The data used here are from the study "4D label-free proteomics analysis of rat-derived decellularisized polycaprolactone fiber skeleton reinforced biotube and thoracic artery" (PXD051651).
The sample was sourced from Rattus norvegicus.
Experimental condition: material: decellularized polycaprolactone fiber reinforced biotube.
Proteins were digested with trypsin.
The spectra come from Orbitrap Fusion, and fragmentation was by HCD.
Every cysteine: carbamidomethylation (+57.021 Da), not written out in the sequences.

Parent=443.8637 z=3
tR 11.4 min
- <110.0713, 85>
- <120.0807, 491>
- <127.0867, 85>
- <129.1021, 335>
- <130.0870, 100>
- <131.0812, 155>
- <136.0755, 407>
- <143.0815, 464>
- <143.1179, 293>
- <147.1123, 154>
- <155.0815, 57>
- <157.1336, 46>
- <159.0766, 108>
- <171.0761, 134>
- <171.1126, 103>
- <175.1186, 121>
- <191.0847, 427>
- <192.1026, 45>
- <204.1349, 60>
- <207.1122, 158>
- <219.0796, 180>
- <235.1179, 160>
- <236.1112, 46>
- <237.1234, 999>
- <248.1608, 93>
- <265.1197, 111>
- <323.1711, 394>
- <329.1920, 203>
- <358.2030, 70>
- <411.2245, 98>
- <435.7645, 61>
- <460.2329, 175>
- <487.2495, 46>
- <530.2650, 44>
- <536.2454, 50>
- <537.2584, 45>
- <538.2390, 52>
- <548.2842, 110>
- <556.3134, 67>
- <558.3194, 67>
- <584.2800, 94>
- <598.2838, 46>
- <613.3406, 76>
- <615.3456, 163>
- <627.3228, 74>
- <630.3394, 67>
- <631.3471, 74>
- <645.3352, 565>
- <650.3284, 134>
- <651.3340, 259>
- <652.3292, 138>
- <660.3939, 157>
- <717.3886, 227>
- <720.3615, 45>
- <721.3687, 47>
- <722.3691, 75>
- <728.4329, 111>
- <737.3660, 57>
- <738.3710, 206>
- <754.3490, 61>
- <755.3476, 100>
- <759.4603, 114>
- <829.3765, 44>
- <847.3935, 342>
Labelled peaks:
imm(H)	110.0713
y_1-18	129.1021
y_1-17	130.0870
imm(Y)	136.0755
y_1	147.1123
a_2	237.1234
b_2	265.1197
y_5(2+)	323.1711
y_3	411.2245
y_4-18	530.2650
y_4	548.2842
y_5-18	627.3228
y_5	645.3352
y_7-18	829.3765
y_7	847.3935
Top candidate: TYSMSDPHTYK - very high
Modifications: none
Molecular formula: C58H84N14O20S
Precursor mass error: -1.1 ppm
Share of listed intensity explained: 38%
Cleavages seen: 6 of 10
Precursor neutral mass: 1328.569 Da